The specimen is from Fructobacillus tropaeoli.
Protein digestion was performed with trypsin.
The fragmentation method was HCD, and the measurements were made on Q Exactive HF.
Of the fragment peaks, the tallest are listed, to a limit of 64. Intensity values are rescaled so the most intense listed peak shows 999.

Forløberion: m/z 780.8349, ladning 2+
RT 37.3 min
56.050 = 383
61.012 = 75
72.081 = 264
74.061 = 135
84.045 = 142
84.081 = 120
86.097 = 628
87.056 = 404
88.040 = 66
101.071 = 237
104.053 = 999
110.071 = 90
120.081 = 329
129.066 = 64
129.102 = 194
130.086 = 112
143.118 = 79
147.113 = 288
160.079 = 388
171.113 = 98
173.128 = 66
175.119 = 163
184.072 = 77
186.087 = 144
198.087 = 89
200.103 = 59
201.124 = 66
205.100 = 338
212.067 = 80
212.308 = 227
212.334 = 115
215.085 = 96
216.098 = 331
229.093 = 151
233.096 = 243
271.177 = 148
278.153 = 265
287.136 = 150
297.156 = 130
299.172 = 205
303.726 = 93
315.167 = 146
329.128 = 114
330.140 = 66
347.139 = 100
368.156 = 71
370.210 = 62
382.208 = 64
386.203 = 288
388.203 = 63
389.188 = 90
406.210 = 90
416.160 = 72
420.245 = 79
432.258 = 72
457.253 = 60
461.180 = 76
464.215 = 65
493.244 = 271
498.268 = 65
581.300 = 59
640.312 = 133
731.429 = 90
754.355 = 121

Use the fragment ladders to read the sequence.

The neutral mass calculated from the precursor m/z 780.8349 and charge 2+ is 1559.655 Da.

y ions: C-terminus first, starting mass water plus a proton (19.018):
y1 147.113: +128.095 = K
y2 278.153: +131.040 = M
y3 406.210: +128.057 = Q
y4 493.244: +87.034 = S
y5 640.312: +147.068 = F
y6 754.355: +114.043 = N
The whole peptide (MH+) lies 806.31 above the last y ion, matching residues left unassigned

With a proton (1.007) as the starting point, the b ladder from the N-terminus reads:
b2 233.096: +232.089 = possibly M + T (order not shown)
b3 347.139: +114.043 = N
b4 461.180: +114.041 = N

Between the cleavages of b 461.180 and y 754.355, by the precursor mass: 346.13 = residues left unassigned

Reading, N- to C-terminus: <232.089>NN<346.13>NFSQMK (unresolved stretches are given as masses).

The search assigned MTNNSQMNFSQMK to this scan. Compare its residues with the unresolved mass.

MT weighs 232.088, for the gap of 232.089.
SQM weighs 346.131, for the gap of 346.13.
Total: 1559.653 Da calculated, 1559.655 Da from the precursor.

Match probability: 99%
Interpreted peaks:
74.06: imm(T)
84.05: imm(Q-NH3)
84.08: imm(K-NH3)
87.06: imm(N)
101.07: imm(Q)
104.05: imm(M)
120.08: imm(F)
129.10: y1-H2O
130.09: y1-NH3
147.11: y1
205.10: a2
215.09: b2-H2O
233.10: b2
278.15: y2
329.13: b3-H2O
330.14: internal TNN
347.14: b3
388.20: y3-H2O
389.19: y3-NH3
406.21: y3
461.18: b4
493.24: y4
640.31: y5
754.36: y6